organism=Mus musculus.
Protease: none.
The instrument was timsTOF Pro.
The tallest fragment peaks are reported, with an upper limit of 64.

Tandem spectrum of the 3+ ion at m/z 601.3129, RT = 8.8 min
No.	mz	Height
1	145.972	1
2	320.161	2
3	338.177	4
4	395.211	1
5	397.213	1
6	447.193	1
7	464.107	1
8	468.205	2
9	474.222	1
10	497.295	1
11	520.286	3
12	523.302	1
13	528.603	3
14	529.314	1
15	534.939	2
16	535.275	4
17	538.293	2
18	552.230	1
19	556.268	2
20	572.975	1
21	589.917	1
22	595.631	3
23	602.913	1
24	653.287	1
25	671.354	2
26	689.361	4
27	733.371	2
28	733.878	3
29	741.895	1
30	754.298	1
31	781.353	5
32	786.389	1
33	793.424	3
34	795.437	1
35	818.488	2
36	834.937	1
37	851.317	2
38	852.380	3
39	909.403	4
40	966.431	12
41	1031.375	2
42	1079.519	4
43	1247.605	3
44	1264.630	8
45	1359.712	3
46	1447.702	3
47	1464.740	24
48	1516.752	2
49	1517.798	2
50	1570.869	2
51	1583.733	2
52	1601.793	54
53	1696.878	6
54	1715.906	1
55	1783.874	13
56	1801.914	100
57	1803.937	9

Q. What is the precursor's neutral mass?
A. The neutral mass is 1800.917 Da, from (m/z − 1.00728) × 3.

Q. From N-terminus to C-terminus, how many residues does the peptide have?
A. 17 residues in total.

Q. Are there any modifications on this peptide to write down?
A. No, none.

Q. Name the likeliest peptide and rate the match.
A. SLHSIGKIGGAQNRNYS
Confidence: very high

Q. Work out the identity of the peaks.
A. b3 at 338.177, b5-H2O at 520.286, b5 at 538.293, p-NH3+++ at 595.631, y5 at 653.287, y13++ at 689.361, y6 at 781.353, b8-H2O at 818.488, y7 at 852.380, y8 at 909.403, y9 at 966.431, y10 at 1079.519, y12-NH3 at 1247.605, y12 at 1264.630, y13-H2O at 1359.712, y14-NH3 at 1447.702, y14 at 1464.740, y15 at 1601.793, b16 at 1696.878, p at 1801.914

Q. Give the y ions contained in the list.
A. y5, y6, y7, y8, y9, y10, y12, y13, y14 and y15.

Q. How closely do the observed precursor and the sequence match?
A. The m/z should be 601.3150 in theory, so the error is -3.4 ppm.